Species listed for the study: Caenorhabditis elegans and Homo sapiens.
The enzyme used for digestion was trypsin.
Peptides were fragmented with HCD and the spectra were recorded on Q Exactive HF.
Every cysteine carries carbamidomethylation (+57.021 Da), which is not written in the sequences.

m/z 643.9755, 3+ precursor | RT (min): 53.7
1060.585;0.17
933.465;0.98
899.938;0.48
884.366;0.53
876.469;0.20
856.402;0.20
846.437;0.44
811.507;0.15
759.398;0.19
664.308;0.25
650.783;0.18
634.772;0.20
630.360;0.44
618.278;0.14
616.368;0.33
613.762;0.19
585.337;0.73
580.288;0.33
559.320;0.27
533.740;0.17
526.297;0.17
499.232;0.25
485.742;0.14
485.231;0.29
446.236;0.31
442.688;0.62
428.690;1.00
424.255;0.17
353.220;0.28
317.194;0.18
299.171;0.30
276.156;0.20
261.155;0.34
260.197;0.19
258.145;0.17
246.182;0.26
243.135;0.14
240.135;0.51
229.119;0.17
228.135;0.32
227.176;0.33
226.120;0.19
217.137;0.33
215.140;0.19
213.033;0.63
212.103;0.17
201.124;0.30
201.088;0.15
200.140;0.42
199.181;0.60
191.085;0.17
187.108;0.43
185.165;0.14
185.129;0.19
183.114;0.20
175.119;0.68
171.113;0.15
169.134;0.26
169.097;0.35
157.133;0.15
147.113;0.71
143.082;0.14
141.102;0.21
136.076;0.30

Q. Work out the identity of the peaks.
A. y1 +R (175.119); y3 +AA (317.194); y4 +E (446.236); y5 +L (559.320); y6 +A (630.360); y7 +E (759.398); y8 +S (846.437); y9 +S (933.465); y16^2+ (899.938); b7 (884.366); b7^2+ (442.688); b8^2+ +L (499.232); b11^2+ +SSE (650.783); b9-H2O^2+ (533.740); a2 (191.085)

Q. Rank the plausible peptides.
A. MSNEREHLSSEALEAAR - confident

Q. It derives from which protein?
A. Large ribosomal subunit protein uL16 (rpl-10L, Q09533, Caenorhabditis elegans), residues 53 to 69.